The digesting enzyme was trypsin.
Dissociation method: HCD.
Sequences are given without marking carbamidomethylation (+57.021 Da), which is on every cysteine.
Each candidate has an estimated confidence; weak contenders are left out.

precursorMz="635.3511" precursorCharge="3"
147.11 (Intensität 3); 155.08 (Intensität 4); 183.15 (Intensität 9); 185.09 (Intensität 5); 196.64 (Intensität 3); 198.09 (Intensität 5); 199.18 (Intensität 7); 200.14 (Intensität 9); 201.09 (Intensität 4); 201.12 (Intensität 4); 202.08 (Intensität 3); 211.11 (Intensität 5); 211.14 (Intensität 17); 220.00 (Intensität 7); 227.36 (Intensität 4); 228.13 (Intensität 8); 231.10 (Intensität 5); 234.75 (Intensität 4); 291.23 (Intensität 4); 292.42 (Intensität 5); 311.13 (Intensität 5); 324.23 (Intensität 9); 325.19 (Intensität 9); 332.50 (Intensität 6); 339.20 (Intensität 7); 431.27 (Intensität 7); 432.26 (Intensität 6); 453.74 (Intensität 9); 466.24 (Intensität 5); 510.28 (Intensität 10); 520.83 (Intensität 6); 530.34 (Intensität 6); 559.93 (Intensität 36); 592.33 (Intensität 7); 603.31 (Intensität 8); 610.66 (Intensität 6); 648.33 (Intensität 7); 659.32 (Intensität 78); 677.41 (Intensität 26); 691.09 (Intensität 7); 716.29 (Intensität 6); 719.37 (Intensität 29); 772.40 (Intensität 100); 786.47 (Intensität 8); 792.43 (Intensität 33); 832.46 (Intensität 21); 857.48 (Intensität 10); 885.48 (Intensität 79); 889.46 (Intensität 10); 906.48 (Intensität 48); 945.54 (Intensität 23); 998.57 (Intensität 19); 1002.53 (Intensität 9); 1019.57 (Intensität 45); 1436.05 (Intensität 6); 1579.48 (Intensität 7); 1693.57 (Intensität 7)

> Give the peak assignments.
[(147.11, "y1"), (200.14, "internal-LN-28"), (228.13, "internal-LN"), (339.20, "y5^2+"), (431.27, "y3"), (453.74, "y7^2+"), (510.28, "y8^2+"), (530.34, "y4"), (659.32, "b5"), (677.41, "y5"), (772.40, "b6"), (792.43, "y6"), (885.48, "b7"), (889.46, "y7-17"), (906.48, "y7"), (998.57, "b8"), (1002.53, "y8-17"), (1019.57, "y8")]

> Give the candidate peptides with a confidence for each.
(-17.03)-QRYLDLILNDFVRQK [0.99]

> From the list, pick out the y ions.
y1, y3, y4, y5, y6, y7 and y8.

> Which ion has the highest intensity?
Ion b6 is the peak at m/z 772.40: the first 6 residues (QRYLDL), charge 1+.

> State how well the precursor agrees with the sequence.
With a calculated m/z of 635.3511, the error comes to -0.1 ppm.

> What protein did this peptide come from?
Lysine--tRNA ligase (KARS1, Q15046), residues 229 to 243.